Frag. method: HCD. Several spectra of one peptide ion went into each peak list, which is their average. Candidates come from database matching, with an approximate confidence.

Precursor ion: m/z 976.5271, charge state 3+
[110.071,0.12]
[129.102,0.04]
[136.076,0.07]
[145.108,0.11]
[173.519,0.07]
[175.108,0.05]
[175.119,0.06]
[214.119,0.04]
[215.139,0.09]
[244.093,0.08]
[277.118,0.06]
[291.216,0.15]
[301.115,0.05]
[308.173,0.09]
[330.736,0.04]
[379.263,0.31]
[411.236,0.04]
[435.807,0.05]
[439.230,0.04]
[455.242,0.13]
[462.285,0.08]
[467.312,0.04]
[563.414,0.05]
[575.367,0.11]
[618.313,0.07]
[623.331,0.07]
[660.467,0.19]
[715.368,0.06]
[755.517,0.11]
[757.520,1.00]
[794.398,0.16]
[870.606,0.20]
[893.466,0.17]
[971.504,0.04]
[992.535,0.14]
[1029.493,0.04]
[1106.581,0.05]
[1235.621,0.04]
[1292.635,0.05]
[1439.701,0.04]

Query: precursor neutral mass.
2926.559 Da, i.e. (m/z − 1.00728) × 3.

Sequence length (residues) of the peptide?
22 residues in total.

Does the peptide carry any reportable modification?
Yes, as follows: an iTRAQ 4-plex tag on the N-terminus, an iTRAQ 4-plex tag on K21 and an iTRAQ 4-plex tag on K22.

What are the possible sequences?
(+144.10)-YFPAGNVVNEGFFEENVLPPK(+144.10)K(+144.10), probability 0.99

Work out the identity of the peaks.
136.076 imm. Y
145.108 whole tag
214.119 internal NV
244.093 internal NE
277.118 internal FE
291.216 y(1)
301.115 internal NEG
308.173 b(1)
330.736 y(3)^2
379.263 y(4)^2
435.807 y(5)^2
439.230 internal PAGNV
455.242 b(2)
467.312 internal PPK(+144.10)
563.414 y(2)
623.331 b(4)
660.467 y(3)
757.520 y(4)
794.398 b(6)
870.606 y(5)
893.466 b(7)
992.535 b(8)
1106.581 b(9)
1235.621 b(10)
1292.635 b(11)
1439.701 b(12)